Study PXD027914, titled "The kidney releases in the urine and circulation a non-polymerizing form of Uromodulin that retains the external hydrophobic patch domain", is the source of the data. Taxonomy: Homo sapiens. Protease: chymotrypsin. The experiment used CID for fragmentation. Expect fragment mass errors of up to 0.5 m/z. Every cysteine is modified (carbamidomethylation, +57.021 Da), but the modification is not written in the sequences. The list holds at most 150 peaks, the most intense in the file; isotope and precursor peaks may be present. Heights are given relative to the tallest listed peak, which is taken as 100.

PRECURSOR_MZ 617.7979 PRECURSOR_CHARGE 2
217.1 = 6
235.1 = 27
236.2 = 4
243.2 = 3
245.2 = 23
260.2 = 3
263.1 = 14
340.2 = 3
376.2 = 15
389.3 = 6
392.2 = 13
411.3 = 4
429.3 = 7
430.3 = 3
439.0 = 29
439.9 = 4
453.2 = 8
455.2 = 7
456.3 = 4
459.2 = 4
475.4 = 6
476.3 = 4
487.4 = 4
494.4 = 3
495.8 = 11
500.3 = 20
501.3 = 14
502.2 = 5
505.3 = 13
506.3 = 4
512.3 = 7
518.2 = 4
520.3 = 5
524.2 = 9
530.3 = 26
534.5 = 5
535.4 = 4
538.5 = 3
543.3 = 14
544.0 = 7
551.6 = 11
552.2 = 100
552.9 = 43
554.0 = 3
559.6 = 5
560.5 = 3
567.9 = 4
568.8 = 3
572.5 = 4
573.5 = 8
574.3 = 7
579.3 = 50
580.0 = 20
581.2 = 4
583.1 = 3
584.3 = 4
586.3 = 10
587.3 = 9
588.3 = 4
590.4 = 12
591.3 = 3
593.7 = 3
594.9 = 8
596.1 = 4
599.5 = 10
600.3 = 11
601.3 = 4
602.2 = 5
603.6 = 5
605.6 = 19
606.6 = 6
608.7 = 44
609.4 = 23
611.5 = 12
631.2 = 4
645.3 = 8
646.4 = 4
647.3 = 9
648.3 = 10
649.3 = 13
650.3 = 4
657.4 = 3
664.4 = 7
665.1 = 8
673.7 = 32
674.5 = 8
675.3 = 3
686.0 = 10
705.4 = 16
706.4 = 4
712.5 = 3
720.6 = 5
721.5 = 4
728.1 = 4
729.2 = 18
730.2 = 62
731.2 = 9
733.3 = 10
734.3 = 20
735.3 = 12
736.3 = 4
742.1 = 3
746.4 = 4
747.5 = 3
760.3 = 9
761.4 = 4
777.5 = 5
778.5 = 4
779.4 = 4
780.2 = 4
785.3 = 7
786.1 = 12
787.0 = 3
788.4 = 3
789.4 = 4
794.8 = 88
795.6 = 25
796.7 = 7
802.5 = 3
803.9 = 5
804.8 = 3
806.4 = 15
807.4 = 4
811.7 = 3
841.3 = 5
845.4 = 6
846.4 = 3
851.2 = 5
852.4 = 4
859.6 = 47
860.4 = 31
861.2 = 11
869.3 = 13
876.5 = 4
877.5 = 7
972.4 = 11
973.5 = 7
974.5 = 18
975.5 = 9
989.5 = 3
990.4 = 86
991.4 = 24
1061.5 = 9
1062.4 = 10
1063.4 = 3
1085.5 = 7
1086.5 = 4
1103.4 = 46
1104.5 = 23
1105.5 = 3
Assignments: 217.1 a2, 245.2 y2 or b2, 340.2 b3-H2O, 376.2 y3, 411.3 b4-H2O, 429.3 b4, 475.4 y4, 512.3 b5-H2O, 530.3 b5, 590.4 y5, 591.3 y5 M+1, 608.7 prec-H2O++, 645.3 b6, 646.4 b6 M+1, 705.4 y6, 706.4 y6 M+1, 760.3 b7, 761.4 b7 M+1, 788.4 y7-H2O, 806.4 y7, 807.4 y7 M+1, 841.3 b8-H2O, 859.6 b8, 860.4 b8 M+1, 877.5 y8, 990.4 b9 or y9, 1085.5 b10-H2O, 1086.5 b10-H2O M+1, 1103.4 b10, 1104.5 b10 M+1
Best hit: EDLATDDVMLL
Confidence: almost certain
Modifications: none
Chemical formula: C52H87N11O21S
Theoretical neutral mass: 1233.5799 Da
Intensity explained: 28%
Measured neutral mass: 1233.581 Da
Cleavage: one end was not made by the enzyme
Order not fixed by the main ion series: E1-L3, M9-L10